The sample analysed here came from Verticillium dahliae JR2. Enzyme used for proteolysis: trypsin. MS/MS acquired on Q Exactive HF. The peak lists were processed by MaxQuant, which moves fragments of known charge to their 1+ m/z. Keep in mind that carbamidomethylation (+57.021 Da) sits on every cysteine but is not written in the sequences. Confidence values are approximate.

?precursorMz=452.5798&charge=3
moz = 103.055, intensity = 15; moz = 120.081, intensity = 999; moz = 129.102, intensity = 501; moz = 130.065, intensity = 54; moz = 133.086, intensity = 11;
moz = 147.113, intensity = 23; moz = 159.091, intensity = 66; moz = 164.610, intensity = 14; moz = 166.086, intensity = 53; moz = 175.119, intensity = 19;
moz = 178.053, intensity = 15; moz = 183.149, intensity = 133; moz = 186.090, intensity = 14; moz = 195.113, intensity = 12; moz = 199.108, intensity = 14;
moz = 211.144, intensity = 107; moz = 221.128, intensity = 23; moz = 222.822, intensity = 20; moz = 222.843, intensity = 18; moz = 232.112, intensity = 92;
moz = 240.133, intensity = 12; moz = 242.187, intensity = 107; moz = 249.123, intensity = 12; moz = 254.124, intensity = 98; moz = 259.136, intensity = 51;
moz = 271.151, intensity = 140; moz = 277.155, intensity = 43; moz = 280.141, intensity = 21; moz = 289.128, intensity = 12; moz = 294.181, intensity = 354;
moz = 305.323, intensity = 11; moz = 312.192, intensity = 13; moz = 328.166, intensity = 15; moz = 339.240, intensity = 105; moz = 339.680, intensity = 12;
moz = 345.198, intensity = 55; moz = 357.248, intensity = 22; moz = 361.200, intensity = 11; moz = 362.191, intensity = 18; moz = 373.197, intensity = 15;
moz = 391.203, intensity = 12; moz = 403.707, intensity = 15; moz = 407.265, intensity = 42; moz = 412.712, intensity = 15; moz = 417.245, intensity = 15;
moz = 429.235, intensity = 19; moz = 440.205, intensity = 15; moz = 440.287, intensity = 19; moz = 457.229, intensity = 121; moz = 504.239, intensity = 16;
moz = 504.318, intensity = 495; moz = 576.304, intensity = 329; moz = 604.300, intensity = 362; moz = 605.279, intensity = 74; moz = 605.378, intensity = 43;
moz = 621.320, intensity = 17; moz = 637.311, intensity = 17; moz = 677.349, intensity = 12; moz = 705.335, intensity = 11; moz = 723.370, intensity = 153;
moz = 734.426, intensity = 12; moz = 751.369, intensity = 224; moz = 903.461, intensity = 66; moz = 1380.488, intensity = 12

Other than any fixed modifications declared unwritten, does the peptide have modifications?
The answer is no.

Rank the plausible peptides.
NRWFFTPLKF (confidence 99%)

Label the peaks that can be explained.
120.081: immonium F
504.318: y4
604.300: b4
294.181: y2
576.304: a4
751.369: b5
723.370: a5
271.151: b2
183.149: internal-PL-CO
457.229: b3
242.187: internal-LK
211.144: internal-PL
339.240: internal-PLK
254.124: b2-NH3
159.091: immonium W
166.086: y1
277.155: y2-NH3
407.265: y3
221.128: internal-FT-CO
429.235: a3
440.287: internal-TPLK
440.205: b3-NH3
199.108: internal-TP
312.192: internal-TPL
734.426: y6-H2O
249.123: internal-FT

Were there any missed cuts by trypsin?
2 (after R2 and K9).